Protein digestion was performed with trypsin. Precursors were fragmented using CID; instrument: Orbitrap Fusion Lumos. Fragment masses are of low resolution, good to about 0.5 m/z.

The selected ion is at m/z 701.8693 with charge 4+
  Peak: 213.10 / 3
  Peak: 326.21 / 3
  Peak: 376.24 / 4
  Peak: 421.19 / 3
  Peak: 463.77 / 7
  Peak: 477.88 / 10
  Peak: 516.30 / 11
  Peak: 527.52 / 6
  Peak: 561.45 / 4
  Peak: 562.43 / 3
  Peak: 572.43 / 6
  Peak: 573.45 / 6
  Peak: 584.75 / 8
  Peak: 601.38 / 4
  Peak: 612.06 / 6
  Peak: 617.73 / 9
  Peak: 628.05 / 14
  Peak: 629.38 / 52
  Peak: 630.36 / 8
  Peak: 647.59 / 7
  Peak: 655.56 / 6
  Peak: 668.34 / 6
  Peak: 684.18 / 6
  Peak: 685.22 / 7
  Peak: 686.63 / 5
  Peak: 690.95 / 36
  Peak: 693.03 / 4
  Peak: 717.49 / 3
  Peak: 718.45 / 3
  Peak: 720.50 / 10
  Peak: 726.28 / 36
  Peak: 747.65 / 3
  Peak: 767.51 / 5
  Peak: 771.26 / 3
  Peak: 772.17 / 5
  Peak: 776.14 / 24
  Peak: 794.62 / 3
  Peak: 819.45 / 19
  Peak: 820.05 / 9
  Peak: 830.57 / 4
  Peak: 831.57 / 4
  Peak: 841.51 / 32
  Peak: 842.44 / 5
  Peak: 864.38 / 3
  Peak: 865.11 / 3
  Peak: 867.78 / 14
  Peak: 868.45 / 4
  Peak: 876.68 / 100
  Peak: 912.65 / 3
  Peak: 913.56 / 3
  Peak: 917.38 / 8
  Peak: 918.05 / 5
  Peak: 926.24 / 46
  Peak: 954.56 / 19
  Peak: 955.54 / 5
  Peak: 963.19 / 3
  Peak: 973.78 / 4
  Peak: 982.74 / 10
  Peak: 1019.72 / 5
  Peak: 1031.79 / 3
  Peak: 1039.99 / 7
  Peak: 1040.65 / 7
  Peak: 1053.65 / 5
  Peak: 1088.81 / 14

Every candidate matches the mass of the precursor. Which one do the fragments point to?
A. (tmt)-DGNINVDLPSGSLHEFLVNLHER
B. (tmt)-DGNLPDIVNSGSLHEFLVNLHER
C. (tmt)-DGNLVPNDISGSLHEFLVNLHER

(tmt)-DGNLPDIVNSGSLHEFLVNLHER, option B.

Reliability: 0.99
Assigned peaks:
b7²⁺ 477.88
b3 516.30
y16³⁺ 617.73
b10²⁺ 628.05
b4 629.38
b4 13C 630.36
y5 668.34
b12-H2O²⁺ 690.95
y19³⁺ or b5 726.28
y13²⁺ 776.14
y14²⁺ 819.45
b6 841.51
b6 13C 842.44
y15²⁺ 876.68
y16²⁺ 926.24
b7 954.56
b7 13C 955.54
b16²⁺ 963.19
y17²⁺ 982.74
b17²⁺ 1019.72
y18²⁺ 1039.99
b8 1053.65
y19²⁺ 1088.81